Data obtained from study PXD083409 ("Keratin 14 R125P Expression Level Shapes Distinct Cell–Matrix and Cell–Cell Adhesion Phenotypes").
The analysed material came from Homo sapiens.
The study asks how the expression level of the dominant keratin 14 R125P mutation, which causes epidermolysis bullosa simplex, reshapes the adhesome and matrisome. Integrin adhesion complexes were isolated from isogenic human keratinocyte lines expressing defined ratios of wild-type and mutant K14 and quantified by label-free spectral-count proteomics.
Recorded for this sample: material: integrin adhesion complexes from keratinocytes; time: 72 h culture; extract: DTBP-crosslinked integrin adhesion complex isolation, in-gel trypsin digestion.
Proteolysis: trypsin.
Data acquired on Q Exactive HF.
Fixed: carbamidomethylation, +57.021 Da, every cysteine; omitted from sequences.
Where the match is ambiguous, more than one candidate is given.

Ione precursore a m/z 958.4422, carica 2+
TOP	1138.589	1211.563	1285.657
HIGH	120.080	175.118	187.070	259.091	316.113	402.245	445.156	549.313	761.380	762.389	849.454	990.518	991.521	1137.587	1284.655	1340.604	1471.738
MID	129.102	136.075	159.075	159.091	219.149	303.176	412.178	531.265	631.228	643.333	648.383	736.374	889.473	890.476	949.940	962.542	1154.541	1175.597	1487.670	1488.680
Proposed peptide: DAEEWFFTKTEELN(+0.98)R (50%); or other (50%)
Fragment annotation:
* 175.118 = y1+
* 890.476 = y7+
* 991.521 = y8+
* 1138.589 = y9+
* 1285.657 = y10+
* 643.333 = y10++
* 1471.738 = y11+
* 736.374 = y11++
* 187.070 = b2+
* 316.113 = b3+
* 445.156 = b4+
* 631.228 = b5+
* 1154.541 = b9+
* 159.075 = a2+
* 949.940 = precursor-NH3++
* 120.080 = imm(F)
* 159.091 = imm(W)